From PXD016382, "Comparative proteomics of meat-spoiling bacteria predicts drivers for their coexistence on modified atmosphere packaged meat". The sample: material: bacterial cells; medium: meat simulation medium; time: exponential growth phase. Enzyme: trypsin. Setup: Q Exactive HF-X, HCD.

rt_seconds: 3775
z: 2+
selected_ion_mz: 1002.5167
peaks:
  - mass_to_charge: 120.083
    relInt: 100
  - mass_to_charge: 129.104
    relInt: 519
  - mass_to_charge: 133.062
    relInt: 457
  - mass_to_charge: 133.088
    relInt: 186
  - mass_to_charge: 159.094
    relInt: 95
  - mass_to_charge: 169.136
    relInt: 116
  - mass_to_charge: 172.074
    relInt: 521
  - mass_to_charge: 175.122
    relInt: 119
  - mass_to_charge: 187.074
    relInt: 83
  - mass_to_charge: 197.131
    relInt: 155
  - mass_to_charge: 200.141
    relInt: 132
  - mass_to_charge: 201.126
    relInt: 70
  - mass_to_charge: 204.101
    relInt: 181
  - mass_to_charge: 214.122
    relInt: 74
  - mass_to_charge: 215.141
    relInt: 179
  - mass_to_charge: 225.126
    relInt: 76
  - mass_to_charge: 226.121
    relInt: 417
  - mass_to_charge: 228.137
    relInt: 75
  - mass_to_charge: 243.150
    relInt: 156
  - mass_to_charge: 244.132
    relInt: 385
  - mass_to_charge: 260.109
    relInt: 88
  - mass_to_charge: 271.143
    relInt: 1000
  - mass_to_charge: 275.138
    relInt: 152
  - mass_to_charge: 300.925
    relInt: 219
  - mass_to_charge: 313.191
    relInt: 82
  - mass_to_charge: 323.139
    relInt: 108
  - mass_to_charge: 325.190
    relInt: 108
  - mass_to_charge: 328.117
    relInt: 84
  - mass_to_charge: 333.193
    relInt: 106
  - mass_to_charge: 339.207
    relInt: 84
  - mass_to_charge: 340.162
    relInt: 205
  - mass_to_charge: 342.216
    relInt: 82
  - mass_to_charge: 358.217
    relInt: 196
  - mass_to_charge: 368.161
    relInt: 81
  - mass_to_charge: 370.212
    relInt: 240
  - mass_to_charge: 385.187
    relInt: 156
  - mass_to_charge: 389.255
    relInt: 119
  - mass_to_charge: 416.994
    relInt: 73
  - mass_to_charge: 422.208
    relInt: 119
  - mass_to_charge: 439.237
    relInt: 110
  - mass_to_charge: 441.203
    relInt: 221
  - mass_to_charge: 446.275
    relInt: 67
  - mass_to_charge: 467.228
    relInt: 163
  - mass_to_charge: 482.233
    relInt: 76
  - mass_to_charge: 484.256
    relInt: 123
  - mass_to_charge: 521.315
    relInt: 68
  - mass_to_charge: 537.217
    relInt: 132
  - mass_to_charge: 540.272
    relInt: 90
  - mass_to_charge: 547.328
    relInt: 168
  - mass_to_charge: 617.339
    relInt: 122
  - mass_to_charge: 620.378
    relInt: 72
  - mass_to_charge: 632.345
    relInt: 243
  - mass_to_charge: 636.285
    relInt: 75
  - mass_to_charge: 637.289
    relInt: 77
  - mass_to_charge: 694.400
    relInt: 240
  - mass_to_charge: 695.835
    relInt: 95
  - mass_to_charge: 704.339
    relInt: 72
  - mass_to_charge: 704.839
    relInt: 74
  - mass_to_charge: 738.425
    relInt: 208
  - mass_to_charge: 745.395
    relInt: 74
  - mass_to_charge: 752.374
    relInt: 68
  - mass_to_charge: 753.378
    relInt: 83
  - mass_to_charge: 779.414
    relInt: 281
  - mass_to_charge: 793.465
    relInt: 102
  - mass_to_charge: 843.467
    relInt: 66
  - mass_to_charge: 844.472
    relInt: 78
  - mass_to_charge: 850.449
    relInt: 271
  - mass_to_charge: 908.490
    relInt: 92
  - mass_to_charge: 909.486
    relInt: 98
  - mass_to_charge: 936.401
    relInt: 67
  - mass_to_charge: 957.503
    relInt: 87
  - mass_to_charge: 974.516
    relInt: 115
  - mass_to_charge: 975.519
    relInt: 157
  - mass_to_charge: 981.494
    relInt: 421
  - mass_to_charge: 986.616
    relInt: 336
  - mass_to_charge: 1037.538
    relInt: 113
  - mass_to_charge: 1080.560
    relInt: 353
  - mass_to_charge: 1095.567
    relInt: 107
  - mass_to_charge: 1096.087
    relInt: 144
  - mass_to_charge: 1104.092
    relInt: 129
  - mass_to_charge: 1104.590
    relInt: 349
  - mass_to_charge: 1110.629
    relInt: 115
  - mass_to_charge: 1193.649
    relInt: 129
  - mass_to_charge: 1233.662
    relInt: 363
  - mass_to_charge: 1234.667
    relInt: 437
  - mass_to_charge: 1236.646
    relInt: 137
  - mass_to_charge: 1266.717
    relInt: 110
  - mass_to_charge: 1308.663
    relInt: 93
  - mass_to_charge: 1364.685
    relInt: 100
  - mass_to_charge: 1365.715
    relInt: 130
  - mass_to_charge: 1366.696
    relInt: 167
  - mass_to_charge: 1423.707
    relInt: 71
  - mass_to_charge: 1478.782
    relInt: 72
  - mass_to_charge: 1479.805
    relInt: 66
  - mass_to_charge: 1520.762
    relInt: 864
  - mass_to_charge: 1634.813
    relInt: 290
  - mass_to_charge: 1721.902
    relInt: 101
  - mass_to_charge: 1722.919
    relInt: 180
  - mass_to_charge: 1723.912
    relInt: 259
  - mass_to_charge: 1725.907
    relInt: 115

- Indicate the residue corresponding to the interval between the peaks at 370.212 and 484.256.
  A difference of 114.044 is observed; it matches asparagine (N), residue mass 114.043.

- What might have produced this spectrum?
  GNVVNPDDIVMAFGADTLR
Estimated probability: 90%

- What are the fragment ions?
  b3 271.143, y14 1520.762, b2 172.074, y9 981.494, y10 1080.560, y15 1634.813, y7 779.414, y8 850.449, y6 632.345, b4 370.212, int(PDDI) 441.203, b5-NH3 467.228, a3 243.150, y11 1193.649, b5 484.256, y3 389.255, y1 175.122, Imm-F 120.083, y12 1308.663, int(PDDIV) 540.272, int(PDD) 328.117, a4 342.216, int(NVV) 313.191, y13 1423.707, y14-NH3++ 752.374

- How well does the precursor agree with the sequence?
  Error +20.3 ppm vs. calculated m/z 1002.4964.

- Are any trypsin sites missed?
  The peptide contains none.

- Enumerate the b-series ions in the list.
  b2, b3, b4 and b5.

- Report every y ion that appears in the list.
  y1, y3, y6, y7, y8, y9, y10, y11, y12, y13, y14 and y15.